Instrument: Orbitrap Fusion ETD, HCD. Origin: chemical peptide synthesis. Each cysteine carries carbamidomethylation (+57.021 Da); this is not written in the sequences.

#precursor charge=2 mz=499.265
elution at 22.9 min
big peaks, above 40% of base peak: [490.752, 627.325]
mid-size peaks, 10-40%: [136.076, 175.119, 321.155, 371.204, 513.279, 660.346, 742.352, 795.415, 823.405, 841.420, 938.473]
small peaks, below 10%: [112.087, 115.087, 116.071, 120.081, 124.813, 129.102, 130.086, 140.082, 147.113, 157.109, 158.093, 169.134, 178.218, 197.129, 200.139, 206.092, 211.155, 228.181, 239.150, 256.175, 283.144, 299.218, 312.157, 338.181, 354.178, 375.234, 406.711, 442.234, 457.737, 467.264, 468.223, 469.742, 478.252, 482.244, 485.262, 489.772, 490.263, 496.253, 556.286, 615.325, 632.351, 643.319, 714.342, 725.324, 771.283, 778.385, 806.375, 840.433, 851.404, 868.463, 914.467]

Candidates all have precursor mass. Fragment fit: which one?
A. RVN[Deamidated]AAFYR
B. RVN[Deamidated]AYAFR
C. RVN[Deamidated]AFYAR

RVN[Deamidated]AAFYR (A).

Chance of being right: 0.99
Peak annotations: 112.087 -> Imm-R-NH3, 120.081 -> Imm-F, 136.076 -> Imm-Y, 157.109 -> y1-H2O, 158.093 -> y1-NH3, 175.119 -> y1, 228.181 -> a2, 239.150 -> b2-NH3, 256.175 -> b2, 321.155 -> y2-NH3, 338.181 -> y2, 354.178 -> b3-NH3, 371.204 -> b3, 468.223 -> y3-NH3, 490.263 -> precursor-H2O 2+, 490.752 -> precursor-NH3 2+, 496.253 -> b5-NH3, 513.279 -> b5, 556.286 -> y4, 627.325 -> y5, 632.351 -> a6, 643.319 -> b6-NH3, 660.346 -> b6, 725.324 -> y6-NH3, 742.352 -> y6, 795.415 -> a7, 823.405 -> b7, 841.420 -> y7